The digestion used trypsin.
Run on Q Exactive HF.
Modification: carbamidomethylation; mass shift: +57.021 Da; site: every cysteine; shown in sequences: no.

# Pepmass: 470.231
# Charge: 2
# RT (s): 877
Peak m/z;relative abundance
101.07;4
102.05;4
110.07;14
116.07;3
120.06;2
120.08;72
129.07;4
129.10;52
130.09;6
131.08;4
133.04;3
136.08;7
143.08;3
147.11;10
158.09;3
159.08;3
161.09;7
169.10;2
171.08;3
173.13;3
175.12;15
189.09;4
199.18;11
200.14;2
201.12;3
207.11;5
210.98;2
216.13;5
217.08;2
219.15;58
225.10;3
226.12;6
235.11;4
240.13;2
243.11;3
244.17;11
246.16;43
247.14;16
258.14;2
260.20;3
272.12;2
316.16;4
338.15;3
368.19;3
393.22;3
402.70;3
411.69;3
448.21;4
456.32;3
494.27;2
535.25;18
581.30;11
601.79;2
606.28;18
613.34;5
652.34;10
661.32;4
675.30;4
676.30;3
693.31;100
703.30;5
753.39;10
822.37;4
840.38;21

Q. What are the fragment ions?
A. 175.12 -> y1, 246.16 -> y2, 448.21 -> y4, 535.25 -> y5, 606.28 -> y6, 693.31 -> y7, 840.38 -> y8, 247.14 -> b2, 158.09 -> y1-NH3, 675.30 -> y7-H2O, 338.15 -> y7-H2O++, 822.37 -> y8-H2O, 411.69 -> y8-H2O++, 316.16 -> b3-H2O, 676.30 -> b7-H2O, 219.15 -> a2, 131.08 -> int(SA-CO), 159.08 -> int(SA), 207.11 -> int(FS-CO), 235.11 -> int(FS), 120.08 -> immonium F

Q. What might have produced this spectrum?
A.
1. VFSASSDAR 0.99

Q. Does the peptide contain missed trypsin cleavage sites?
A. No missed cleavages.

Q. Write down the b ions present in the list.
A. b2.

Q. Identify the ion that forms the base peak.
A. Ion: y7. m/z: 693.31. Corresponds to the last 7 residues (SASSDAR), charge 1+.

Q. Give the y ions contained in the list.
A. y1, y2, y4, y5, y6, y7 and y8.